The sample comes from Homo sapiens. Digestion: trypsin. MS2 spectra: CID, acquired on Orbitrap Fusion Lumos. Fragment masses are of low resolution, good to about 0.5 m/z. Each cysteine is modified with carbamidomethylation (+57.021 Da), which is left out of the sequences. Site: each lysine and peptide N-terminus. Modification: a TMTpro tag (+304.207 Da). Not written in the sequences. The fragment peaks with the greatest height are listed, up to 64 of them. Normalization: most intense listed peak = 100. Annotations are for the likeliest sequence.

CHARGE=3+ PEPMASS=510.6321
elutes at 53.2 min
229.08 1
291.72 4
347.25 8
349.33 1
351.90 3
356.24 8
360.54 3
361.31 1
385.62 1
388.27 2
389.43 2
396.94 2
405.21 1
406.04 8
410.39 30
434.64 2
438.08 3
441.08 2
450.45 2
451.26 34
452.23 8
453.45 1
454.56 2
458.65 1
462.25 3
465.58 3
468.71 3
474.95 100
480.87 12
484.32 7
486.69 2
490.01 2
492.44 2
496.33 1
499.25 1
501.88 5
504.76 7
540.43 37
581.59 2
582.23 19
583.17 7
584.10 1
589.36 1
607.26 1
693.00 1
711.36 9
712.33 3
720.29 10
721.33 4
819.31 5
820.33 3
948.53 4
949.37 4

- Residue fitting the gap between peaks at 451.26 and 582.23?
  A residue mass of 131.04, that of methionine (M), matches the observed gap of 130.97.

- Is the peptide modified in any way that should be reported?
  No.

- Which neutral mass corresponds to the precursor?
  The calculation (m/z − 1.00728) × 3 returns 1528.874 Da.

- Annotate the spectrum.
  451.26 → y1 +K
582.23 → y2 +M
291.72 → y2++
711.36 → y3 +E
356.24 → y3++
462.25 → y5++ +LV
720.29 → b4
819.31 → b5 +V
410.39 → b5++
948.53 → b6 +E
474.95 → b6++
540.43 → b7++ +M
504.76 → precursor-H2O+++
452.23 → y1 isotope
583.17 → y2 isotope
712.33 → y3 isotope
721.33 → b4 isotope
820.33 → b5 isotope

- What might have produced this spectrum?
  NTSLVEMK
P(correct): 0.99